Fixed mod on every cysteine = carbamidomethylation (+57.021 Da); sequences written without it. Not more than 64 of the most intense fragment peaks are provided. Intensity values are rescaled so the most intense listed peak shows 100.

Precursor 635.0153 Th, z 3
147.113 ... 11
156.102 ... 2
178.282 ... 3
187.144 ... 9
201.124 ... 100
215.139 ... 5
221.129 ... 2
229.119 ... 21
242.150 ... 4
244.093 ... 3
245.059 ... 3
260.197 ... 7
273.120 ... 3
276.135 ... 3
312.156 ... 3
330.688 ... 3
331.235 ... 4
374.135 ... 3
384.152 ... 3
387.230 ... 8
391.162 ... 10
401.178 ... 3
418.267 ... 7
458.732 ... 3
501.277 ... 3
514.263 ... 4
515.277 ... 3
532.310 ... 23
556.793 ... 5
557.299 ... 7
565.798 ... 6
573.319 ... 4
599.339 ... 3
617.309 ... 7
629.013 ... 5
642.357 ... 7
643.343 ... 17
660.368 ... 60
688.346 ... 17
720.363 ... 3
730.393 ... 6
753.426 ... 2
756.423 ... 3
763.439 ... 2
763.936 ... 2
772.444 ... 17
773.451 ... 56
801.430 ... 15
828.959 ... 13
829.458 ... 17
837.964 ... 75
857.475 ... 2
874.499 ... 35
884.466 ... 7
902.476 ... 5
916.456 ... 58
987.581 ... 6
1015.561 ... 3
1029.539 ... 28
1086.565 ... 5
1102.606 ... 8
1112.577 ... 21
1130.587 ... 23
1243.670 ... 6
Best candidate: DIMTRIADLTLQNSAIK
Confidence: almost certain, 99%
Could also be: -
Elemental formula: C81H143N23O27S; Calculated mass: 1902.0244 Da; Error: -0.2 ppm; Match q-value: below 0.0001; Protein match: Spindle and centriole-associated protein 1 (SPICE1, Q8N0Z3); Location: 667-683; Precursor neutral mass: 1902.024 Da; Order taken from the database: D1-I2, T4-R5
Labelled peaks: 201.124 a(2) | 837.964 y(15)(2+) | 660.368 y(6) | 916.456 b(8) | 773.451 y(7) | 874.499 y(8) | 1029.539 b(9) | 532.310 y(5) | 1130.587 b(10) | 1112.577 b(10)-H2O | 229.119 b(2) | 772.444 y(14)(2+) | 829.458 y(15)-NH3(2+) | 643.343 y(6)-NH3 | 801.430 b(7) | 828.959 y(15)-H2O(2+) | 147.113 y(1) | 187.144 internal LT-CO | 1102.606 y(10) | 387.230 y(7)(2+) | 260.197 y(2) | 617.309 b(5) | 418.267 y(4) | 642.357 y(6)-H2O | 557.299 b(10)-H2O(2+) M+1 | 565.798 b(10)(2+) | 987.581 y(9) | 730.393 b(6) | 1243.670 b(11) | 556.793 b(10)-H2O(2+) | 215.139 internal LT | 629.013 parent-H2O(3+) | 331.235 y(3) | 242.150 internal LQ | 458.732 b(8)(2+) | 515.277 b(9)(2+) | 273.120 internal NSA | 330.688 y(6)(2+) | 401.178 internal QNSA | 756.423 y(7)-NH3 | 763.936 y(14)-NH3(2+) | 763.439 y(14)-H2O(2+) | 857.475 y(8)-NH3

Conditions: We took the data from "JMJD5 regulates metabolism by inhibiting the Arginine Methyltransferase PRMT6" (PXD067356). Organisms in this study: Homo sapiens and Mus musculus. The digestion used trypsin. For these measurements the instrument was Orbitrap Fusion Lumos and fragmentation was done by HCD.